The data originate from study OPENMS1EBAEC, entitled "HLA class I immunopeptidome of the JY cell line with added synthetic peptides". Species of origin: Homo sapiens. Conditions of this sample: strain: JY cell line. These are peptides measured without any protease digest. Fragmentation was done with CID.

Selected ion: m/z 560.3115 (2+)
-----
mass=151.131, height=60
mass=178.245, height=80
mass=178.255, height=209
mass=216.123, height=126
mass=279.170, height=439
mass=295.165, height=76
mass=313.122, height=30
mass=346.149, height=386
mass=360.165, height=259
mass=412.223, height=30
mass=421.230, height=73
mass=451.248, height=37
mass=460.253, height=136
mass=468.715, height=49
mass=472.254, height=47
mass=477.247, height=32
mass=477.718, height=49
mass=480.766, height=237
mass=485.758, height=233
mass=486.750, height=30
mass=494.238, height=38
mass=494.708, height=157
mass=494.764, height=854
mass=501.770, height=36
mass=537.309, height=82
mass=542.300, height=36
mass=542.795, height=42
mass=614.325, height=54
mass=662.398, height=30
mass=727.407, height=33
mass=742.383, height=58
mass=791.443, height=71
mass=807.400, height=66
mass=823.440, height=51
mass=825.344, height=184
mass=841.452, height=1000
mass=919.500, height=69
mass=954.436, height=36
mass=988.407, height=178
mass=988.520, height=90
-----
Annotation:
  279.170 y2 +FL
  662.398 y5 +RQV
  791.443 y6 +E
  919.500 y7 +Q
  460.253 y7++
  614.325 b5
  742.383 b6 +Q
  841.452 b7 +V
  421.230 b7++
  988.520 b8 +F
  494.764 b8++
  451.248 y7-H2O++
  823.440 b7-H2O
  412.223 b7-H2O++
  485.758 b8-H2O++
Likeliest peptide: SLQERQVFL
Probability: 0.99
Alternatives: none close
Modifications: none | Molecular formula: C50H82N14O15 | Calculated monoisotopic mass: 1118.6084 Da | Precursor mass error: +0.0 ppm | Share of listed intensity explained: 56% | Backbone bonds with an ion: 7 of 8 | Source protein: Protein-glutamine gamma-glutamyltransferase 5 (TGM5, O43548) | Location: 450-458 | Protein's organism: Homo sapiens | Stretches of unproven order: S1-L2